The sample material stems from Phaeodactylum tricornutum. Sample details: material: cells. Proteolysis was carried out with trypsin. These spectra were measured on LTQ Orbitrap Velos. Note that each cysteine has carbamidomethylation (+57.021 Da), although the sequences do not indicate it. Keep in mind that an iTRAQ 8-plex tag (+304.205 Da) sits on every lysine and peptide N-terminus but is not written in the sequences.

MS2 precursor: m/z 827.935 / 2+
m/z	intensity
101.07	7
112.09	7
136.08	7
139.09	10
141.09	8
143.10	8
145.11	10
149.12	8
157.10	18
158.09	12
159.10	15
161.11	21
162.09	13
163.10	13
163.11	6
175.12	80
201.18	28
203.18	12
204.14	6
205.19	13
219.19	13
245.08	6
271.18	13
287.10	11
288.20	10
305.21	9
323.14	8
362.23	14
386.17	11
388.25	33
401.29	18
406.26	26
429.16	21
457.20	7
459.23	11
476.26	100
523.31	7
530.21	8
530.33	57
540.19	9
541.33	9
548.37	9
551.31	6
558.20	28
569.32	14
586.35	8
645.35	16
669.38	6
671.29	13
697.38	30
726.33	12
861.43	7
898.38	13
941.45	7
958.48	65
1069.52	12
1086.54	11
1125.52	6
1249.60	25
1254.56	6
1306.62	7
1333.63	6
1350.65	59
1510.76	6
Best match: TYQPSEDEIIR (near certain)
Formula: C65[13C]7H115N18[15N]O25 | Monoisotopic mass: 1653.8517 Da | Backbone bonds with an ion: 9 of 10 | Neutral mass: 1653.855 Da | Stretches of unproven order: S5-E6
What each peak is: y1 175.12 | y8 958.48 | b9-NH3 1350.65 | y4 530.33 | b3 697.38 | internal PSEDE 558.20 | b1 406.26 | y10 1249.60 | internal PSED 429.16 | y3 401.29 | y5 645.35 | b2 569.32 | y2-NH3 271.18 | internal PSEDEI 671.29 | y9-NH3 1069.52 | y1-NH3 158.09 | y9 1086.54 | y2 288.20 | a2 541.33 | y8-NH3 941.45 | imm. R-NH3 112.09 | y7 861.43 | imm. Y 136.08 | imm. Q 101.07 | a3 669.38 | b2-H2O 551.31 | internal ED 245.08